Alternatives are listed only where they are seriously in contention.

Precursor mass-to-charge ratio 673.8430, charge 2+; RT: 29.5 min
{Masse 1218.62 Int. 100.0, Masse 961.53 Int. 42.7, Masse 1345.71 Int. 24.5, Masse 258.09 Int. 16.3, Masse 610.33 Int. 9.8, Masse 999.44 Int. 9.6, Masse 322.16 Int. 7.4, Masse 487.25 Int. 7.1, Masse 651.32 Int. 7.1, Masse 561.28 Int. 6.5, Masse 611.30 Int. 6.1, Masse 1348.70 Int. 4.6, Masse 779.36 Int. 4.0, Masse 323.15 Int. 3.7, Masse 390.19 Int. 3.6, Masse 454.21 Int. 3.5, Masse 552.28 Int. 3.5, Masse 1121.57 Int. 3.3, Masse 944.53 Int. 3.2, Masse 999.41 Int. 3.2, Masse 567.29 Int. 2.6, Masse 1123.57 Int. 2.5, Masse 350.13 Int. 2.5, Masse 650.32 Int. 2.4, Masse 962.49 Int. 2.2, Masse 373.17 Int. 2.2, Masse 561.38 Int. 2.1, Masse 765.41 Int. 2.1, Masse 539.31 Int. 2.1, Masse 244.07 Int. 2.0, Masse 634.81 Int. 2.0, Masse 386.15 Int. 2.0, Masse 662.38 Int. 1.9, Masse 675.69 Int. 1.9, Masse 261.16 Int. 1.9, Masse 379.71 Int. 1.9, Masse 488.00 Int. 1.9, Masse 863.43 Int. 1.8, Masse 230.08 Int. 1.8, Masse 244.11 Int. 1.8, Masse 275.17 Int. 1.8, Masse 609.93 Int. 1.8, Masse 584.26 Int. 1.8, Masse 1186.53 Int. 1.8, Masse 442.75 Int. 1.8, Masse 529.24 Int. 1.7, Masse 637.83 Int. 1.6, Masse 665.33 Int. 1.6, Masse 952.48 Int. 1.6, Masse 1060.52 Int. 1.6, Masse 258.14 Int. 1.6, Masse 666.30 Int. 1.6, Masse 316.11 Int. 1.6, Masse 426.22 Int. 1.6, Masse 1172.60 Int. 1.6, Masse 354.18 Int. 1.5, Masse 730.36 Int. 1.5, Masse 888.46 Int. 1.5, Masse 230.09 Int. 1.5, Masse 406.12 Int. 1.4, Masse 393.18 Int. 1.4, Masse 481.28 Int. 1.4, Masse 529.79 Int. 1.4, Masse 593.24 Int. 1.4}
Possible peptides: {"GAPC[Carbamidomethyl]PVIYVNEK": "90%"}
Chemical formula: C60H95N15O18S
Precursor error: +1.1 ppm
Matched intensity: 51%
Bond coverage: 5 of 11
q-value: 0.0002
Taxon: Caulobacter vibrioides
Residues whose order the peaks leave open: G1-A2, P5-V6, I7-V9, N10-K12
Annotated peaks:
- 258.14: y2-H2O
- 373.17: y3-NH3
- 386.15: b4
- 390.19: y3
- 454.21: int PC[Carbamidomethyl]PV
- 481.28: y8²⁺
- 552.28: y9-H2O²⁺
- 561.28: y9²⁺
- 567.29: int PC[Carbamidomethyl]PVI
- 665.33: precursor-NH3²⁺
- 730.36: int PC[Carbamidomethyl]PVIY
- 765.41: y6
- 961.53: y8
- 1121.57: y9
- 1218.62: y10

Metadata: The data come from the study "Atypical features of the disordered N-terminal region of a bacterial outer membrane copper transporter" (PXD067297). The specimen is from Caulobacter vibrioides NA1000. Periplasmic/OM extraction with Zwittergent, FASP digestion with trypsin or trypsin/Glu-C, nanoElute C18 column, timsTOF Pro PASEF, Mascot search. Sample details: strain: NA1000; medium: PYE. Digestion was done with trypsin. Recorded on timsTOF Pro.